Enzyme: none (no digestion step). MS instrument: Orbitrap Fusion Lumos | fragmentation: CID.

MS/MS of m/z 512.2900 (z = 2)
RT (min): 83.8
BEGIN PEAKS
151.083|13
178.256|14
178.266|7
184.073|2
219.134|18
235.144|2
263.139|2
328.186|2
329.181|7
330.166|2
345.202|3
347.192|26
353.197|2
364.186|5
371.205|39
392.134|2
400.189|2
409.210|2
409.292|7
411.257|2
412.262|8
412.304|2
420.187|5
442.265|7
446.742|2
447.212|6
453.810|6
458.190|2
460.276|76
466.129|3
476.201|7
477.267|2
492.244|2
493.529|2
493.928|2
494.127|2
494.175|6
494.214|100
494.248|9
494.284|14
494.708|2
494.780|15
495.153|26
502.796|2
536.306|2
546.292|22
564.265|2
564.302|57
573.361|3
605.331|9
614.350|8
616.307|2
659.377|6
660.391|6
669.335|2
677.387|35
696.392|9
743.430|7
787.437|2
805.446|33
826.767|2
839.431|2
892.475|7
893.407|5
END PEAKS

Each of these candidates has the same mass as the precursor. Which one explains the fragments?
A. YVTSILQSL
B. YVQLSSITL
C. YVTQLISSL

YVTSILQSL, option A. Matched b and y ion counts: 11 for A, 2 for B and 8 for C.

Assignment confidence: confident, 99%
Annotation:
219.134  y2
235.144  a2
263.139  b2
329.181  y3-H2O
330.166  y3-NH3
347.192  y3
364.186  b3
442.265  y4-H2O
460.276  y4
536.306  a5
546.292  b5-H2O
564.302  b5
573.361  y5
659.377  b6-H2O
660.391  y6
677.387  b6
743.430  y7-H2O
787.437  b7-H2O
805.446  b7
892.475  b8